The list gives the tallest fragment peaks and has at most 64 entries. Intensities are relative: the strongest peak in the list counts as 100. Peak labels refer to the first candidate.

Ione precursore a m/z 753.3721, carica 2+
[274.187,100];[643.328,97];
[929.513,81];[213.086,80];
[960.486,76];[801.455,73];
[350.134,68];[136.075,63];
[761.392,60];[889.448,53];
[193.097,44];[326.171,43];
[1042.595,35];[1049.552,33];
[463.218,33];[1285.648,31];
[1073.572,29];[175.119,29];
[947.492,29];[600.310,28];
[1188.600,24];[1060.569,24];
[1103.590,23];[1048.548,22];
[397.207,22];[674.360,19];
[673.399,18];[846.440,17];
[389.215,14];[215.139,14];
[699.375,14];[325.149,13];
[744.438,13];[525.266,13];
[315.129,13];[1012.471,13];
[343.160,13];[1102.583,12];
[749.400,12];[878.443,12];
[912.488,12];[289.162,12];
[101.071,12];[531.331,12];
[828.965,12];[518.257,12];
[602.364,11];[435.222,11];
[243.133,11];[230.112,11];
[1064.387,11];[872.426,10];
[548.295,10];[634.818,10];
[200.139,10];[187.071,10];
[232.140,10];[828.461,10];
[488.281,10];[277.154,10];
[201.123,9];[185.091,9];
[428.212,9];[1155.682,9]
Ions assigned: 274.187: y2 | 643.328: y11++ | 213.086: internal PD | 960.486: y8 | 136.075: Imm-Y | 761.392: y6 | 889.448: y7 | 193.097: a2 | 326.171: internal PDL | 1285.648: y11 | 1073.572: y9 | 175.119: y1 | 1188.600: y10 | 397.207: internal PDLA | 674.360: y5 | 389.215: y3 | 525.266: internal PDLAQ | 101.071: Imm-Q | 872.426: y7-NH3 | 634.818: y11-NH3++ | 488.281: y4 | 185.091: internal PD-CO | 428.212: internal DLAQ
Matches:
1) GYPDLAQSWVDVR: 99%
Modified residues: none
Precursor error: -0.9 ppm
Matched intensity: 52%
Bond coverage: 11 of 12
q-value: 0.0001
Order not fixed by the main ion series: G1-Y2

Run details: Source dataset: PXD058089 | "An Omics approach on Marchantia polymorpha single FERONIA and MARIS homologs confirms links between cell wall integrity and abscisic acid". organism=Marchantia polymorpha. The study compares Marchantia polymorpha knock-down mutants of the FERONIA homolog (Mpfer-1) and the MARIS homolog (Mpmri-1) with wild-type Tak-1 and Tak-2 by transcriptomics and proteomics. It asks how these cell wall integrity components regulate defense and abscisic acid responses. Experimental condition: run type: fraction series; material: thallus with rhizoids; pooled conditions: Tak-1, Tak-2, Mpfer-1, Mpmri-1; extract: strong cation exchange fractionation; fraction: SCX fraction 7. The peptides come from proteins digested with trypsin. Fragment spectra were generated by HCD and measured on Q Exactive Plus.